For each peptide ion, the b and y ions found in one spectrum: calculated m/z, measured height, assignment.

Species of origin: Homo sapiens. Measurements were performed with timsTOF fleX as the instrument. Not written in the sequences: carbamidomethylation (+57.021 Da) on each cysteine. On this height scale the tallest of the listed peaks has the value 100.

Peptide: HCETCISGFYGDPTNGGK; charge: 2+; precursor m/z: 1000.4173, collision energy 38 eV
- {528.187, 100} "b4+"
- {573.299, 42} "y6+"
- {688.326, 21} "y7+"
- {801.302, 26} "b6+"
- {1092.424, 15} "b9+"
- {1199.533, 49} "y12+"

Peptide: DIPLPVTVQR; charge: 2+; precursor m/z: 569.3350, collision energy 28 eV
- {326.171, 37} "b3+"
- {402.246, 71} "y3+"
- {503.294, 58} "y4+"
- {602.362, 77} "y5+"
- {635.376, 62} "b6+"
- {699.415, 100} "y6+"
- {812.499, 97} "y7+"
- {909.552, 54} "y8+"

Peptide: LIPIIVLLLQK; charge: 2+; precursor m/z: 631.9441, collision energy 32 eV
- {227.175, 10} "b2+"
- {275.171, 8} "y2+"
- {324.228, 14} "b3+"
- {388.255, 9} "y3+"
- {437.312, 12} "b4+"
- {501.340, 9} "y4+"
- {550.396, 13} "b5+"
- {614.424, 30} "y5+"
- {649.465, 22} "b6+"
- {713.492, 66} "y6+"
- {762.549, 12} "b7+"
- {826.576, 100} "y7+"
- {875.633, 16} "b8+"
- {939.660, 11} "y8+"
- {988.717, 9} "b9+"
- {1036.713, 70} "y9+"

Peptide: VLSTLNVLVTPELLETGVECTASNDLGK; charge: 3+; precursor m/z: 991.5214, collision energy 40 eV
- {300.192, 32} "b3+"
- {317.218, 41} "y3+"
- {432.245, 36} "y4+"
- {514.324, 38} "b5+"
- {546.288, 48} "y5+"
- {597.277, 63} "y11++"
- {625.788, 48} "y12++"
- {628.366, 29} "b6+"
- {633.320, 29} "y6+"
- {676.312, 100} "y13++"
- {704.357, 40} "y7+"
- {727.435, 34} "b7+"
- {740.833, 96} "y14++"
- {805.405, 26} "y8+"
- {840.519, 39} "b8+"
- {939.587, 23} "b9+"
- {965.436, 45} "y9+"
- {966.965, 32} "y18++"
- {1017.488, 54} "y19++"
- {1040.635, 17} "b10+"
- {1067.023, 59} "y20++"
- {1094.478, 38} "y10+"
- {1123.565, 71} "y21++"
- {1173.099, 67} "y22++"
- {1193.547, 36} "y11+"
- {1230.120, 39} "y23++"
- {1250.568, 45} "y12+"
- {1266.730, 39} "b12+"
- {1351.616, 32} "y13+"
- {1379.814, 47} "b13+"
- {1480.658, 40} "y14+"
- {1621.941, 29} "b15+"

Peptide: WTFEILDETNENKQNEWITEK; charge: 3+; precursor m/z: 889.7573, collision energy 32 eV
- {288.134, 58} "b2+"
- {377.203, 65} "y3+"
- {564.245, 38} "b4+"
- {588.306, 87} "y9++"
- {677.329, 50} "b5+"
- {790.413, 55} "b6+"
- {805.409, 34} "y6+"
- {817.394, 52} "y13++"
- {905.440, 65} "b7+"
- {939.429, 70} "y15++"
- {995.971, 34} "y16++"
- {996.453, 72} "b16++"
- {1052.513, 100} "y17++"
- {1117.035, 39} "y18++"
- {1190.569, 45} "y19++"
- {1241.093, 44} "y20++"

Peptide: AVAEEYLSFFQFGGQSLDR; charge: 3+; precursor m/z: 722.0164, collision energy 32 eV
- {403.230, 7} "y3+"
- {440.220, 79} "y8++"
- {500.235, 37} "b5+"
- {504.249, 70} "y9++"
- {577.783, 69} "y10++"
- {618.321, 40} "y5+"
- {651.317, 48} "y11++"
- {663.298, 37} "b6+"
- {675.342, 29} "y6+"
- {694.833, 31} "y12++"
- {732.363, 77} "y7+"
- {751.375, 79} "y13++"
- {776.383, 23} "b7+"
- {832.907, 100} "y14++"
- {863.415, 65} "b8+"
- {879.432, 20} "y8+"
- {1007.490, 30} "y9+"
- {1010.483, 40} "b9+"
- {1157.551, 42} "b10+"
- {1301.627, 8} "y11+"
- {1388.659, 30} "y12+"